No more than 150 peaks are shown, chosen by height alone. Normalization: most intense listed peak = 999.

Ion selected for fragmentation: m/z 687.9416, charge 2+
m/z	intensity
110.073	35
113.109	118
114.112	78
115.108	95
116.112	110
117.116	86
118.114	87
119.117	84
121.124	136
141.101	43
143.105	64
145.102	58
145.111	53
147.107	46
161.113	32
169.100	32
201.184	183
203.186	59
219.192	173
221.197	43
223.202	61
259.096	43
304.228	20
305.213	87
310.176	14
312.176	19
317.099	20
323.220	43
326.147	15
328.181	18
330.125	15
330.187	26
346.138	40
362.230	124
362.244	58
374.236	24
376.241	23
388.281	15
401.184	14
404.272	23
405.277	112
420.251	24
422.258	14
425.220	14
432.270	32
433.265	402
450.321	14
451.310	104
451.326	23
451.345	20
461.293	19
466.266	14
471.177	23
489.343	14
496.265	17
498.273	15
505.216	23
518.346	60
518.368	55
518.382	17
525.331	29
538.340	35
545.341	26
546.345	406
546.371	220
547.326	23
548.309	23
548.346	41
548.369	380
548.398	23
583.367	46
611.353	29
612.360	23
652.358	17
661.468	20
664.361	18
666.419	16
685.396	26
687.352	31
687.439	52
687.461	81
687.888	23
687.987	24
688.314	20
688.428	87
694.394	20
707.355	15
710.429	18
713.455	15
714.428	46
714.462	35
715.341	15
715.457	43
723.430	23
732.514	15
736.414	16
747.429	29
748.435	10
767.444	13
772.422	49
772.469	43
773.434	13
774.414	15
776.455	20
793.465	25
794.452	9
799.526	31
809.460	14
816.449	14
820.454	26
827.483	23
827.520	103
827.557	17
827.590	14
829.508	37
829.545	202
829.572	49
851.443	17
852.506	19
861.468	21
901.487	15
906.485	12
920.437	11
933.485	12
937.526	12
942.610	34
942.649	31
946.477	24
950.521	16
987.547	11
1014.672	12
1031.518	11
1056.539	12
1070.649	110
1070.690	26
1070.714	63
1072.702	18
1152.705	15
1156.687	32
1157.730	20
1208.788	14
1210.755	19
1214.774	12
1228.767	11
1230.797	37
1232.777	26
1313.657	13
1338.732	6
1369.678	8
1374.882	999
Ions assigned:
451.326: y1 +K(+304.21)
548.369: y2 +P
661.468: y3 +L
829.545: y5 +PA
942.610: y6 +I
362.230: b1 +(+304.21)-G
433.265: b2 +A
546.345: b3 +I
714.428: b5 +PA
827.520: b6 +L
715.457: y4-17
405.277: a2
518.368: a3
799.526: a6
1374.882: p
305.213: cleaved tag
113.109: reporter ion
114.112: reporter ion
115.108: reporter ion
116.112: reporter ion
117.116: reporter ion
118.114: reporter ion
119.117: reporter ion
Match: (+304.21)-GAIPALPK(+304.21) - 95%
Modifications: an iTRAQ 8-plex tag on the N-terminus and an iTRAQ 8-plex tag on K8
Theoretical neutral mass: 1373.8856 Da
Precursor mass error: -12.3 ppm
Bond coverage: 6 of 7
Precursor neutral mass: 1373.869 Da
Stretches of unproven order: P4-A5

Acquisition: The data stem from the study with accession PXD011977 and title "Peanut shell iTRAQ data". Source organism: Arachis hypogaea. The sample: run type: fraction series; material: shell; extract: high-pH reversed-phase peptide fraction; itraq channels: mixed treatment conditions. Digested with trypsin. Instrument | TripleTOF 5600.